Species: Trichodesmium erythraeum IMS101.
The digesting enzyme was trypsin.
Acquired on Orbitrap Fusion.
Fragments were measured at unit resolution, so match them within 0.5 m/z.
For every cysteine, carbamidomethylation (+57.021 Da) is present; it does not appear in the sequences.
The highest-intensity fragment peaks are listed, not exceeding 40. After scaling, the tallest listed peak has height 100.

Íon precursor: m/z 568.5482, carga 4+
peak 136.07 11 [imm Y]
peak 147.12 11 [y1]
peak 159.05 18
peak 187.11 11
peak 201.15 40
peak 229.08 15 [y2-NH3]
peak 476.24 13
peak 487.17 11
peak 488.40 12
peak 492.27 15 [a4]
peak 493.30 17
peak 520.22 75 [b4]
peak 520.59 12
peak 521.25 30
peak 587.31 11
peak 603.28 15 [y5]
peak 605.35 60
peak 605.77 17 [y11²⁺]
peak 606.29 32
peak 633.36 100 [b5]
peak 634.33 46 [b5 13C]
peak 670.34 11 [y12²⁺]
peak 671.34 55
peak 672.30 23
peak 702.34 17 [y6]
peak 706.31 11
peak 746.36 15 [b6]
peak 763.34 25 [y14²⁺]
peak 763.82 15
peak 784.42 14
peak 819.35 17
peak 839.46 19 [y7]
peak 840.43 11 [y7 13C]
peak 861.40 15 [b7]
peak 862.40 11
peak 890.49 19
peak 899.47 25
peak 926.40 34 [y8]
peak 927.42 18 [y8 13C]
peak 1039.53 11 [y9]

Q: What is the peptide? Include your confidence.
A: RVTYIIDAEGNISHVDQNVK
Probability: 0.99

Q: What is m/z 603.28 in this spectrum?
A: m/z 603.28 is assigned as y5, that is, the last 5 residues (DQNVK), charge 1+.

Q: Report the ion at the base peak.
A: Ion: b5. m/z: 633.36. Corresponds to the first 5 residues (RVTYI), charge 1+.

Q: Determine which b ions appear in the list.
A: b4, b5, b6 and b7.